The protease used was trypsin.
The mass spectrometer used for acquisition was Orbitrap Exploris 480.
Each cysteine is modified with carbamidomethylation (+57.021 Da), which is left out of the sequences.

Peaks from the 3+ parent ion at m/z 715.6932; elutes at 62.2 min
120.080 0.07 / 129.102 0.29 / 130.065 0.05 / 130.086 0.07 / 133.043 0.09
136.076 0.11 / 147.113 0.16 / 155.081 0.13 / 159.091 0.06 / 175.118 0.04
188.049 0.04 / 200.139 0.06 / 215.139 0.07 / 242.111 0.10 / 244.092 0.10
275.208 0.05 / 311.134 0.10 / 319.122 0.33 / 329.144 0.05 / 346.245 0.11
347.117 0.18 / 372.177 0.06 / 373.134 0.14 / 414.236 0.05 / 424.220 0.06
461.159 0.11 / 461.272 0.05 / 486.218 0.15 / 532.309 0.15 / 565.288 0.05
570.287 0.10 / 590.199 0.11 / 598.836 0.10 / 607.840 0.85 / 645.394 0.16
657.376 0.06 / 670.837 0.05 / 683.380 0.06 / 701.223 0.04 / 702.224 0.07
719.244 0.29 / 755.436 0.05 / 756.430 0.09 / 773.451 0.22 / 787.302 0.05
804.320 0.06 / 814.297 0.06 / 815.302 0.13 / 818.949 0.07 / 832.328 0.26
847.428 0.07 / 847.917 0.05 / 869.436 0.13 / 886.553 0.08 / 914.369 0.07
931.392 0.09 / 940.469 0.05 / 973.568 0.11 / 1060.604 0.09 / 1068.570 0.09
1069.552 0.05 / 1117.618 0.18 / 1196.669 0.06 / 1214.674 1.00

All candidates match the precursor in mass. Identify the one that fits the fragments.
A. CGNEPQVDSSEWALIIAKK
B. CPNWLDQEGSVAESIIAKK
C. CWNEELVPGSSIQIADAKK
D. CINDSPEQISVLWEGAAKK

Answer: C
Matched ions (b and y): 3 for A, 4 for B, 19 for C and 3 for D.

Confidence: very strong
What each peak is:
y1-H2O: 129.102
y1-NH3: 130.086
a1: 133.043
y1: 147.113
int. PG: 155.081
immonium W: 159.091
int. AK: 200.139
int. PGS: 242.111
int. NE: 244.092
y2: 275.208
a2: 319.122
int. PGSS: 329.144
y3: 346.245
b2: 347.117
int. EEL: 372.177
int. NEE: 373.134
b3: 461.159
y4: 461.272
int. NEEL: 486.218
y5: 532.309
int. PGSSIQ: 570.287
b4: 590.199
y12-H2O++: 598.836
y12++: 607.840
y6: 645.394
y13++: 657.376
b5-NH3: 702.224
b5: 719.244
y7-H2O: 755.436
y7-NH3: 756.430
y7: 773.451
b6-NH3: 815.302
b6: 832.328
b7-NH3: 914.369
b7: 931.392
y9: 973.568
y10: 1060.604
y11: 1117.618
y12-H2O: 1196.669
y12: 1214.674